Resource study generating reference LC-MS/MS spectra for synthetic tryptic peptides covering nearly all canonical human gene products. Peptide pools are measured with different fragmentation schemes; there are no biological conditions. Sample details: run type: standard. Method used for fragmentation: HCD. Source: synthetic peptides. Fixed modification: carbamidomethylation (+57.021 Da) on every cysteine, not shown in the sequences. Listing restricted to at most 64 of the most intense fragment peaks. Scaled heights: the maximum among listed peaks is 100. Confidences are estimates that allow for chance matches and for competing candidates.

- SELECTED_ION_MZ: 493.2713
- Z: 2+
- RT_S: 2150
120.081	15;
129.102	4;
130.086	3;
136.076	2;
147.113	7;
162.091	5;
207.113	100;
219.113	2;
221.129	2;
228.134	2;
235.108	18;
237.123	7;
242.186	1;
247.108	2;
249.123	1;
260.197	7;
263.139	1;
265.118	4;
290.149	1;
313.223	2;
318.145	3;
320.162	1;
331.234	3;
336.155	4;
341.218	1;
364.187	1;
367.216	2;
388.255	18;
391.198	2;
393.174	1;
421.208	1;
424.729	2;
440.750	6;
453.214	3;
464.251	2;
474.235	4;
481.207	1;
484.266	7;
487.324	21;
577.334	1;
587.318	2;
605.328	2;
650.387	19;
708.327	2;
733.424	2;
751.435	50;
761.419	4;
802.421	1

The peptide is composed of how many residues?
It contains 9 residues.

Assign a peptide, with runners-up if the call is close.
SFTYVGALK 99%

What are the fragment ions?
120.081: F immonium; 129.102: y1-H2O; 130.086: y1-NH3; 136.076: Y immonium; 147.113: y1; 207.113: a2; 221.129: int. FT-CO; 228.134: int. VGA; 235.108: b2; 237.123: int. TY-CO; 242.186: y2-H2O; 247.108: int. TY-H2O; 249.123: int. FT; 260.197: y2; 263.139: int. YV; 265.118: int. TY; 313.223: y3-H2O; 318.145: b3-H2O; 320.162: int. YVG; 331.234: y3; 336.155: b3; 341.218: int. VGAL; 364.187: int. TYV; 367.216: y7-H2O++; 388.255: y4; 391.198: int. YVGA; 421.208: int. TYVG; 440.750: y8-H2O++; 481.207: b4-H2O; 484.266: precursor-H2O++; 487.324: y5; 650.387: y6; 733.424: y7-H2O; 751.435: y7